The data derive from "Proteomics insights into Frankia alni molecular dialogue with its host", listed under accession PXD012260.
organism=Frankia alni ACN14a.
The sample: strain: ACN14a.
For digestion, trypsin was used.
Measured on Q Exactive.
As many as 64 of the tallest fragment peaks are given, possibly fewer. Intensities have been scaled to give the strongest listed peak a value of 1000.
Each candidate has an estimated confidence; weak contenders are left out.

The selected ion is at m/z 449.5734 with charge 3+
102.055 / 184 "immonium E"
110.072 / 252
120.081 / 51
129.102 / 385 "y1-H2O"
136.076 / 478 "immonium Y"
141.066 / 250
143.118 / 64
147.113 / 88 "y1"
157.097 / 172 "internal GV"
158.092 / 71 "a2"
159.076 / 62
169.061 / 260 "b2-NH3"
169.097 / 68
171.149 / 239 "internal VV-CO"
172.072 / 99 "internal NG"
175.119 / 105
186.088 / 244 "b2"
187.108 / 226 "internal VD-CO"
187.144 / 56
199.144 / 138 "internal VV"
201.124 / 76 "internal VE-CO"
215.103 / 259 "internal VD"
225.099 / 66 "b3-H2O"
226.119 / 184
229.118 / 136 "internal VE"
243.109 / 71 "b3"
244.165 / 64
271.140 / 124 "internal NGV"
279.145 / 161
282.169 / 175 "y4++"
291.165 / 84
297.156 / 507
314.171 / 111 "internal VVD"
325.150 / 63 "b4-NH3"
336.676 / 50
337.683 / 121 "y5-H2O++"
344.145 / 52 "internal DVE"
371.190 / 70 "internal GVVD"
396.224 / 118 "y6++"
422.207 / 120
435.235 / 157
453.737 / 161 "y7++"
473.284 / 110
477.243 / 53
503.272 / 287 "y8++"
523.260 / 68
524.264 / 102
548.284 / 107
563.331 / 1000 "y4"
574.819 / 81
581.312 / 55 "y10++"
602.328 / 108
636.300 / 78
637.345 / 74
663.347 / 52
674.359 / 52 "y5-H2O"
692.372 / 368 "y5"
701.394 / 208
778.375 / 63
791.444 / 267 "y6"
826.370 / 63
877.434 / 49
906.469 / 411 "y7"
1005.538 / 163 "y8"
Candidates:
#1 ANGVVDVEPYRK: 0.99
Modified residues: none
Chemical formula: C59H95N17O19
Monoisotopic mass: 1345.6990 Da
Precursor mass error: -0.5 ppm
Protein: Phosphoserine aminotransferase (serC, Q0RUF0)
Position in protein: 330-341
Stretches of unproven order: A1-N2, P9-R11